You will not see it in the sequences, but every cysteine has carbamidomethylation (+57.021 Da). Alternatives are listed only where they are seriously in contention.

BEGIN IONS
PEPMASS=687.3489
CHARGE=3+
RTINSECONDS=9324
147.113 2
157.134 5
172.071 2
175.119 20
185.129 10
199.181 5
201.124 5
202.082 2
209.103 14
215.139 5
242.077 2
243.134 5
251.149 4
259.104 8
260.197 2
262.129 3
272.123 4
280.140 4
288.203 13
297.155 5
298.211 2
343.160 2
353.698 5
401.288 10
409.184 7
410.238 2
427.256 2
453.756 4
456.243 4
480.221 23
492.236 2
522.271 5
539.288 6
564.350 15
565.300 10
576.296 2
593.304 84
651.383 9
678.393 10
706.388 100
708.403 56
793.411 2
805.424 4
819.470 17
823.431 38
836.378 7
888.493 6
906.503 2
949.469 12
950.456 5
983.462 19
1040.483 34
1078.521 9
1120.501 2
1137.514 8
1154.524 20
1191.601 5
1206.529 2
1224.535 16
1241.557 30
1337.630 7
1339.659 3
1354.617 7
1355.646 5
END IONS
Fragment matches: 175.119 (y1) | 288.203 (y2) | 401.288 (y3) | 564.350 (y4) | 651.383 (y5) | 708.403 (y6) | 823.431 (y7) | 983.462 (y8) | 492.236 (y8^2) | 1040.483 (y9) | 1154.524 (y10) | 1241.557 (y11) | 209.103 (b2) | 280.140 (b3) | 409.184 (b4) | 480.221 (b5) | 593.304 (b6) | 297.155 (b6^2) | 706.388 (b7) | 353.698 (b7^2) | 819.470 (b8) | 410.238 (b8^2) | 906.503 (b9) | 453.756 (b9^2) | 539.288 (b11^2) | 805.424 (y7-18) | 1224.535 (y11-17) | 262.129 (b3-18) | 888.493 (b9-18) | 678.393 (a7) | 157.134 (int. AL-28) | 172.071 (int. NG) | 185.129 (int. AL) | 201.124 (int. LS) | 202.082 (int. SN) | 259.104 (int. SNG) | 272.123 (int. AAE) | 298.211 (int. ALL) | 343.160 (int. AAEA) | 427.256 (int. EALL)
Possible peptides:
#1 HAAEALLLSNGCDGSYLLR 99%
Modified residues: only the fixed ones | Molecular formula: C88H142N26O29S | Calculated mass: 2059.0157 Da | Precursor mass error: +4.5 ppm | Matched intensity: 84% | Protein: Dual adapter for phosphotyrosine and 3-phosphotyrosine and 3-phosphoinositide (DAPP1, Q9UN19) | Species: Homo sapiens

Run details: The sample was sourced from Homo sapiens. The sample: material: peripheral blood mononuclear cell nuclear extract; treatment: none (nuclear proteome); extract: nuclear extract, FASP digest; method: label-free, SAX fractionation; fraction: SAX pH 5. The protease used was trypsin. Acquired with HCD fragmentation.